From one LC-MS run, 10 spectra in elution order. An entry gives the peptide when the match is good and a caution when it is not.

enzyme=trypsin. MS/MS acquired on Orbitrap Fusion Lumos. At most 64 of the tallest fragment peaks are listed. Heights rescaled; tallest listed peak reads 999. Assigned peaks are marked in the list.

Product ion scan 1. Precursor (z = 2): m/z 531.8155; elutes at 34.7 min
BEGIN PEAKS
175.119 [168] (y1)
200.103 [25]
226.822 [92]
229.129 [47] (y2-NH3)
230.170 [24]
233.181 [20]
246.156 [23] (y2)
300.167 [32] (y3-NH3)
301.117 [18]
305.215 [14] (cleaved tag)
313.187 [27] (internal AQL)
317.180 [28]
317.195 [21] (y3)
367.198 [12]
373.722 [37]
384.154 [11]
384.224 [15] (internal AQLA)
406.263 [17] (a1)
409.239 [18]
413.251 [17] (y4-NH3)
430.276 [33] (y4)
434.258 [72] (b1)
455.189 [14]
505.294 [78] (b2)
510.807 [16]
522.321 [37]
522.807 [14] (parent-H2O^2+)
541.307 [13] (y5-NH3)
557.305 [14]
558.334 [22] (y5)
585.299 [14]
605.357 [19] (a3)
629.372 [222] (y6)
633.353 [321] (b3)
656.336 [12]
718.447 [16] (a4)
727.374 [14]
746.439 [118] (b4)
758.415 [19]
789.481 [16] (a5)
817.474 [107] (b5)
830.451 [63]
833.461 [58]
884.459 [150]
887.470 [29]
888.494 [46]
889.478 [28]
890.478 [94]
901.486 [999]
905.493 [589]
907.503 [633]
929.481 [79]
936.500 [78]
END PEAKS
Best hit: (tmtpro)-EAQLAAR
Chance of being right: 0.99
Precursor mass error: +1.0 ppm

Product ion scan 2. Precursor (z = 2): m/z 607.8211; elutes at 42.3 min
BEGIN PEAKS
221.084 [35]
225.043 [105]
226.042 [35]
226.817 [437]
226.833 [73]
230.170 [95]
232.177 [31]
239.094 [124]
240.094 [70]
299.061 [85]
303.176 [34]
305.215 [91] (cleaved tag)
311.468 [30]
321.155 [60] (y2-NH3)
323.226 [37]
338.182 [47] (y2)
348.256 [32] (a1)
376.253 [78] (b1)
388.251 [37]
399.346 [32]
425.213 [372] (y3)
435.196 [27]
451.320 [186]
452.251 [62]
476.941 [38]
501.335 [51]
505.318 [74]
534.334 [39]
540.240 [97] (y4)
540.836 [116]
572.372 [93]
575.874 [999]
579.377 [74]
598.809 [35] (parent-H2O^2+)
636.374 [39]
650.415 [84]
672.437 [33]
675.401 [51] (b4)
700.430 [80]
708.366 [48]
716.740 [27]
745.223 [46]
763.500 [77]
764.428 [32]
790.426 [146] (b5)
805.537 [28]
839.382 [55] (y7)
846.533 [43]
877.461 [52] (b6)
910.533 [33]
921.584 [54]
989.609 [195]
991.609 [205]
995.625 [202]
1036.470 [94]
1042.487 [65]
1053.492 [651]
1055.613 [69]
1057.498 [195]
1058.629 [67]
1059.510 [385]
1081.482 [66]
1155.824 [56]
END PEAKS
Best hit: (tmtpro)-ALGEDSYR
Chance of being right: 0.90
Precursor mass error: +1.1 ppm

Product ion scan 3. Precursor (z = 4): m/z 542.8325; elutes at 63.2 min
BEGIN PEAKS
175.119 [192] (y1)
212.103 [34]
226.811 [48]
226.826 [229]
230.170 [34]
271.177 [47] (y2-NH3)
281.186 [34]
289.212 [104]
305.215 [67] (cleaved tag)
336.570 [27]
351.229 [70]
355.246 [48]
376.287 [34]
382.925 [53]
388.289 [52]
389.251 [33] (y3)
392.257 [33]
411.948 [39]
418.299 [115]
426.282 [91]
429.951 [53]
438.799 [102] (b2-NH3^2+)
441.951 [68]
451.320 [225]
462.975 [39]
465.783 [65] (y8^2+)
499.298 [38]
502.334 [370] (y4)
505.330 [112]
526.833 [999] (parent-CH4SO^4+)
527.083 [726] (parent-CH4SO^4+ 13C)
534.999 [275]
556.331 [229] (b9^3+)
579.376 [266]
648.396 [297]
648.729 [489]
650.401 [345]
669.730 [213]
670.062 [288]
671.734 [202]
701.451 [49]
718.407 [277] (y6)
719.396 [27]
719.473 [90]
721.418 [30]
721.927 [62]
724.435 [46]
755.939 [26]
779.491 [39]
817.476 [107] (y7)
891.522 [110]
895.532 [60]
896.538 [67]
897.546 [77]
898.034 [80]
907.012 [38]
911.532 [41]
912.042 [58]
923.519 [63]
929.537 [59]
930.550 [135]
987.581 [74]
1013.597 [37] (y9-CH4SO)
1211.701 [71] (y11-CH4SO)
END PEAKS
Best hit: (tmtpro)-RK(tmtpro)PTM(ox)LVTDLTLR
Chance of being right: 0.99
Precursor mass error: +0.0 ppm

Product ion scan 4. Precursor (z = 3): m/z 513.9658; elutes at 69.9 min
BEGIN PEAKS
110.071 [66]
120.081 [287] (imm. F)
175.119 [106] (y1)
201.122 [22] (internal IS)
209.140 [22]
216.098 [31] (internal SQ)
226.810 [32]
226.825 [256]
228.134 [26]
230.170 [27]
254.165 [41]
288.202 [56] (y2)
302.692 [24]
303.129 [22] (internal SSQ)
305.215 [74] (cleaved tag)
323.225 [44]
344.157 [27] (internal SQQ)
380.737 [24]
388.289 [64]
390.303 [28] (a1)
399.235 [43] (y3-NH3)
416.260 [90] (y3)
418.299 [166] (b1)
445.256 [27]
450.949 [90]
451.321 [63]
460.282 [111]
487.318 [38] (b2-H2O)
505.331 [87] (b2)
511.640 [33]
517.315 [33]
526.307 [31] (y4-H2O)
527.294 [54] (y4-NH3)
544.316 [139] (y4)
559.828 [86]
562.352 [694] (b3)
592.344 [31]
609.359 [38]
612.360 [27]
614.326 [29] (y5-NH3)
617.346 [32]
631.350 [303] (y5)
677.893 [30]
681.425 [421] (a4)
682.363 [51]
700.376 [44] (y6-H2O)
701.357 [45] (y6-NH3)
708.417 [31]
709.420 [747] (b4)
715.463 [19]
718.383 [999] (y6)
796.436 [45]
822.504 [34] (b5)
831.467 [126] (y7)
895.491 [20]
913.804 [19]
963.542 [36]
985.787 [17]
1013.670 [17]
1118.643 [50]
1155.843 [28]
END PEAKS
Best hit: (tmtpro)-LSGFISSQQIR
Chance of being right: 0.99
Precursor mass error: +0.9 ppm

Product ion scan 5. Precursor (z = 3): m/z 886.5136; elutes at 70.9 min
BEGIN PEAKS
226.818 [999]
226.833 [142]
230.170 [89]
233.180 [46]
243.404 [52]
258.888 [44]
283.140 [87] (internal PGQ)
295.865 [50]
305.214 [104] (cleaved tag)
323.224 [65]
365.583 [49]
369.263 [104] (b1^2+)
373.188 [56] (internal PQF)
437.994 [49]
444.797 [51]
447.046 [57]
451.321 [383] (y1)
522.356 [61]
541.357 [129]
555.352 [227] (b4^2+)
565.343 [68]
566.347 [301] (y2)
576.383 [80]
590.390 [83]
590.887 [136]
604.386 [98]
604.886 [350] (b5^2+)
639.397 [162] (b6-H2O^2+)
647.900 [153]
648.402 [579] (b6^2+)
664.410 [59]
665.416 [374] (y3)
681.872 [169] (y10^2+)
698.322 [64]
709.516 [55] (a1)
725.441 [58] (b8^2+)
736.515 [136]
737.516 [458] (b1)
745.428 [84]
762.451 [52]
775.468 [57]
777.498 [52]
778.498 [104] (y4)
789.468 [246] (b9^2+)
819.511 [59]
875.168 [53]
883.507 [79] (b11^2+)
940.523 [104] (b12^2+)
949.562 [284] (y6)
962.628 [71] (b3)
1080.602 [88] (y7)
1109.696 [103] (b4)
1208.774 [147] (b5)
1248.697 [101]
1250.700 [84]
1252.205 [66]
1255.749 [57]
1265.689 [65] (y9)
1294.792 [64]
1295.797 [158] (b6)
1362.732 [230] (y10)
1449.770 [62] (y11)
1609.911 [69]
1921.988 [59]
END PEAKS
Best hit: (tmtpro)-K(tmtpro)PQFVSPGQMGNIVDK(tmtpro)
Chance of being right: 0.99
Precursor mass error: -0.1 ppm

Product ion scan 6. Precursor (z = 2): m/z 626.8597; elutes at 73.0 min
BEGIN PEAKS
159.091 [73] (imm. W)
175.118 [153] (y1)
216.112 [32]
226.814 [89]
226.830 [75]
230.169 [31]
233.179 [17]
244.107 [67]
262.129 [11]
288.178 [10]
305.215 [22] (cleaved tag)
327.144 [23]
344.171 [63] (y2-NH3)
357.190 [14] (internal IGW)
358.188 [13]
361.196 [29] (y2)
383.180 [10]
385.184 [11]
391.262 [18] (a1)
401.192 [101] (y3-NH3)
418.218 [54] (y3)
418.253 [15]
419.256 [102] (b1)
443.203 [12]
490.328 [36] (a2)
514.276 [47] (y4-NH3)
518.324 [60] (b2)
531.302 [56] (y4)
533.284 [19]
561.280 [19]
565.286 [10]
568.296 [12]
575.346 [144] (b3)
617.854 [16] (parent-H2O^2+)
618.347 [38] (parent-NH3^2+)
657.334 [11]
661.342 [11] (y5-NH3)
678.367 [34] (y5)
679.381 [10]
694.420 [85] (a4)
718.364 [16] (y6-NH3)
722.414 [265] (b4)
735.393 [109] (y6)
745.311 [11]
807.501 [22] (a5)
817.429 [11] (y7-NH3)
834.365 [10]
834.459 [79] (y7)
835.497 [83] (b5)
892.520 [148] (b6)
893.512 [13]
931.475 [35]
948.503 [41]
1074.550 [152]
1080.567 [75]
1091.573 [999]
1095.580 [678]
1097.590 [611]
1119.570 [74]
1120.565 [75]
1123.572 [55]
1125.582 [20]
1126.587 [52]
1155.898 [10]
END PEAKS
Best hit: (tmtpro)-NVGFIGWR
Chance of being right: 0.99
Precursor mass error: -0.0 ppm

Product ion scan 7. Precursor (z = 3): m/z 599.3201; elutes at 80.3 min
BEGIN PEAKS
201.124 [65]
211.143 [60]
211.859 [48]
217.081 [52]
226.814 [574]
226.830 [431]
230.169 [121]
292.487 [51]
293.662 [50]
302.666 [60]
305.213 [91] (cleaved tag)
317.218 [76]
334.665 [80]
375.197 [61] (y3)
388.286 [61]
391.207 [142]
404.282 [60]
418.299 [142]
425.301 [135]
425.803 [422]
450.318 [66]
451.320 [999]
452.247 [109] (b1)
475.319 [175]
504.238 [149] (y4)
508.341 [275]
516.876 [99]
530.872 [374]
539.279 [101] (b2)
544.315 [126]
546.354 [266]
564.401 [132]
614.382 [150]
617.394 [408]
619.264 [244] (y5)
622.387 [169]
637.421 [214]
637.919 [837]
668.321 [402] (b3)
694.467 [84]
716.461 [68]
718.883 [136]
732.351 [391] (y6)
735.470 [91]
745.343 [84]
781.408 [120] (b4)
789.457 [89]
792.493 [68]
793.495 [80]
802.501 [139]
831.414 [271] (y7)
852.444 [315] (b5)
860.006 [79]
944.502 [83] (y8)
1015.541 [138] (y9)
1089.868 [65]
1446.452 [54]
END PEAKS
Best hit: (tmtpro)-M(ox)SEIAIVLDEAER
Chance of being right: 0.99
Precursor mass error: +1.5 ppm

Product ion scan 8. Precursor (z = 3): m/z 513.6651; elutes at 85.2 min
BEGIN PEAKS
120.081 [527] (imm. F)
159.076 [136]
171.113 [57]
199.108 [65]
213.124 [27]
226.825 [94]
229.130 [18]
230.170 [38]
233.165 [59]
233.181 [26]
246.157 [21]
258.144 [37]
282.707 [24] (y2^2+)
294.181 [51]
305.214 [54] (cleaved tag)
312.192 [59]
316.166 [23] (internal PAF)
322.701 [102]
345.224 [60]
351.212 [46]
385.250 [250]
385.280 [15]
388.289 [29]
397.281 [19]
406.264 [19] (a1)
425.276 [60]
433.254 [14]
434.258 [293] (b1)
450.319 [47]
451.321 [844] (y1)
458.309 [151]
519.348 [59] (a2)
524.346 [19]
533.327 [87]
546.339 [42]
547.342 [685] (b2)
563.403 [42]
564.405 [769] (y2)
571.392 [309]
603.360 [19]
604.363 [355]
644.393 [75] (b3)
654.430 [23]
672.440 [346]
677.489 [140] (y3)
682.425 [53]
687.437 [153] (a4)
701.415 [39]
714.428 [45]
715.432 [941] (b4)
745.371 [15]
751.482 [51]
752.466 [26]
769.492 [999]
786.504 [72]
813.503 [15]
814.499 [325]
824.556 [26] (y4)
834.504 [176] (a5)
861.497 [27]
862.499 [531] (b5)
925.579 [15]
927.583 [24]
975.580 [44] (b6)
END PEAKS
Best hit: (tmtpro)-ELPAFIIK(tmtpro)
Chance of being right: 0.99
Precursor mass error: +0.4 ppm

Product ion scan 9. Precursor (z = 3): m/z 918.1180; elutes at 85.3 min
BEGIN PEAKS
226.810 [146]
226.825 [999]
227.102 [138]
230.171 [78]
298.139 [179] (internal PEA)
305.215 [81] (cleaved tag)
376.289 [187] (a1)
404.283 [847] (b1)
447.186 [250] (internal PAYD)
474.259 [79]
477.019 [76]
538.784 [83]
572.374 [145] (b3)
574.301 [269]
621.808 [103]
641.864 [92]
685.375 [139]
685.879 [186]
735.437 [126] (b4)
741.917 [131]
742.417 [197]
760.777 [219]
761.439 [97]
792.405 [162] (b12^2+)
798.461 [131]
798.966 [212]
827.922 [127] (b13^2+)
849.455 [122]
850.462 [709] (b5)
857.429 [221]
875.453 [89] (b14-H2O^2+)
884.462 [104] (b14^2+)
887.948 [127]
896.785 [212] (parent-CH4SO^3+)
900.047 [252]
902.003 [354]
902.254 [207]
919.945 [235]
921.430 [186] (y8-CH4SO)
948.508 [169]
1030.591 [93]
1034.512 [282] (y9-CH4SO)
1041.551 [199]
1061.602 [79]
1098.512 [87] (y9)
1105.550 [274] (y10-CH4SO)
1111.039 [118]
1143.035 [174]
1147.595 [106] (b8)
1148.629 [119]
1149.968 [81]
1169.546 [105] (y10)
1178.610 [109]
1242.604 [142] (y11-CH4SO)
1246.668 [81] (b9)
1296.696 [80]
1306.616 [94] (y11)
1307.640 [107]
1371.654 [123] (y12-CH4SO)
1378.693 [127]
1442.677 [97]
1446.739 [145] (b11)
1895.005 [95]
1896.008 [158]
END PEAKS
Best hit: (tmtpro)-VPAYDPEAVAEHAIGM(ox)MM(ox)TLNR
Chance of being right: 0.35
Next best: (tmtpro)-VPAYDPEAVAEHAIGM(ox)M(ox)MTLNR, probability 0.30; (tmtpro)-VPAYDPEAVAEHAIGMM(ox)M(ox)TLNR, probability 0.25
Localization is not certain.

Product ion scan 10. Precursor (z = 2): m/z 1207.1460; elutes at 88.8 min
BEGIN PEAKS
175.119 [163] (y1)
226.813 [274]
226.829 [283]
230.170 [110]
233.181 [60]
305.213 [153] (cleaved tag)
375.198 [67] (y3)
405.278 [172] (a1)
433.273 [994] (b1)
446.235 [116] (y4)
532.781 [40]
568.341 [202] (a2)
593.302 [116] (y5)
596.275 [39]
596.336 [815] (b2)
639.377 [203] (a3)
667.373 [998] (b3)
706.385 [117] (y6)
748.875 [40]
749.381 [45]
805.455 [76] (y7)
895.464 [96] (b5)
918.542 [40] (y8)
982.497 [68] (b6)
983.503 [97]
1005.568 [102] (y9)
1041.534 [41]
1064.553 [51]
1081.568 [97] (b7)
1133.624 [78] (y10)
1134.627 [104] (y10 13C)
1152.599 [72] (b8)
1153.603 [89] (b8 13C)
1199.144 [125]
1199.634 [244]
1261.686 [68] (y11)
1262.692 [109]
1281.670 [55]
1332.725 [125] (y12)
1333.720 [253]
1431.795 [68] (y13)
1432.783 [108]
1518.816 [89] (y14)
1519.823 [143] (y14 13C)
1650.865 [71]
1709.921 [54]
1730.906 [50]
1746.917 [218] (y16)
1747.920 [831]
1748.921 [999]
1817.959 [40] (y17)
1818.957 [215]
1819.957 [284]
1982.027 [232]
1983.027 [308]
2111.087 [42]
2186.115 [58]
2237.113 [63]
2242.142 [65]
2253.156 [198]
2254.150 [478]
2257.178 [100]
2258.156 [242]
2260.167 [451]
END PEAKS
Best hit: (tmtpro)-QYAPMSVAQQSLVLFAAER
Chance of being right: 0.99
Precursor mass error: -0.9 ppm